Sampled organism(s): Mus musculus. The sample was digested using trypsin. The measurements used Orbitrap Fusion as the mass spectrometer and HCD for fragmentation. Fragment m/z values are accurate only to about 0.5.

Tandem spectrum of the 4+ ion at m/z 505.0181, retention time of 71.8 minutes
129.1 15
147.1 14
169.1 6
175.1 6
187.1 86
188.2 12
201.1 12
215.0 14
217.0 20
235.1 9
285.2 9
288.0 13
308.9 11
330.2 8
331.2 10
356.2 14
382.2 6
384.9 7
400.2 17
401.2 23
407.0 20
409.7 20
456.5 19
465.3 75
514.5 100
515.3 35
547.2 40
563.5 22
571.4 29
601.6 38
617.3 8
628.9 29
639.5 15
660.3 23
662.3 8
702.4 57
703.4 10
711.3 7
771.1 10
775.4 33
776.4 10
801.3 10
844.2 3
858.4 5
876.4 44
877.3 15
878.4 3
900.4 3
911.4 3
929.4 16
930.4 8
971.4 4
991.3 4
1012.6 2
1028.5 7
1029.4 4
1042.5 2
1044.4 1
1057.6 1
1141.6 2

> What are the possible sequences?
{"TLDFHFDISETPIIGRR": "secure"}

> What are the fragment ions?
514.5 [y13(3+) or y9(2+)], 187.1 [a2], 702.4 [y12(2+) or b12(2+)], 876.4 [b7], 601.6 [y15(3+)], 571.4 [y10(2+)], 628.9 [y11(2+)], 563.5 [y14(3+)], 407.0 [y7(2+)], 877.3 [b7+i], 639.5 [y16(3+)], 215.0 [b2], 356.2 [y6(2+)], 771.1 [y13(2+)], 331.2 [y2], 330.2 [b3], 711.3 [y6], 1028.5 [y9], 175.1 [y1], 858.4 [b7-H2O], 971.4 [b8-H2O], 1029.4 [y9+i], 844.2 [b15(2+)], 1141.6 [y10]

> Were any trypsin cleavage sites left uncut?
1, C-terminal to R16.

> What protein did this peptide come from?
Protein furry homolog (Fry, E9Q8I9), residues 2335 to 2351.